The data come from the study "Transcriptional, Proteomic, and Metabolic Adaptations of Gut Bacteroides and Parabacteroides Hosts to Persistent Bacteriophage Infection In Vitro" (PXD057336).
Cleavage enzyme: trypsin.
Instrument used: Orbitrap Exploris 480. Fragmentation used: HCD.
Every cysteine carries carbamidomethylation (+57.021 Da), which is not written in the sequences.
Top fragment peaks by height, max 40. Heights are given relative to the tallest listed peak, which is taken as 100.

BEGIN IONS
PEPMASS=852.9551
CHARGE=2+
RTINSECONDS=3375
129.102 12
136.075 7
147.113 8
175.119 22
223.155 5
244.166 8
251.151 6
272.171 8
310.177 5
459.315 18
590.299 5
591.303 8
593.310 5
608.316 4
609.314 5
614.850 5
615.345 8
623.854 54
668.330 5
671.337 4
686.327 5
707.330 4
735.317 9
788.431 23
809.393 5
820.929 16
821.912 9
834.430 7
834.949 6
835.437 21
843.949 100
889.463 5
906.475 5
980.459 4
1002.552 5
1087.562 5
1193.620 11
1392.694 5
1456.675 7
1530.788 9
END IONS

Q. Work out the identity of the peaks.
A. {"175.12": "y1+ +R", "459.32": "y3+ +KR", "835.44": "y6+ +FND", "906.48": "y7+ +A", "623.85": "y10++ +QVI", "788.43": "y13++ +TID", "686.33": "b6+", "1530.79": "b13+", "889.46": "y7-NH3+", "1002.55": "y8-NH3+", "614.85": "y10-H2O++", "615.35": "y10-NH3++", "668.33": "b6-H2O+", "843.95": "precursor-H2O++"}

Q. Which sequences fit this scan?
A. ETIDQVIAFNDKRR
ID confidence: 0.99
Could also be: -

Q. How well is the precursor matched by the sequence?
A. Computed m/z 852.9550, giving +0.1 ppm error.

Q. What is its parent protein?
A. Serine--tRNA ligase (HMPREF2531_02748, A0A139LBQ9, Bacteroides intestinalis), residues 28 to 41 (not unique: other genes encoding it, 4).

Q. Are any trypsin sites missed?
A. 2, C-terminal to K12 and R13.

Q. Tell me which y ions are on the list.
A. y1, y3, y6, y7, y10 and y13.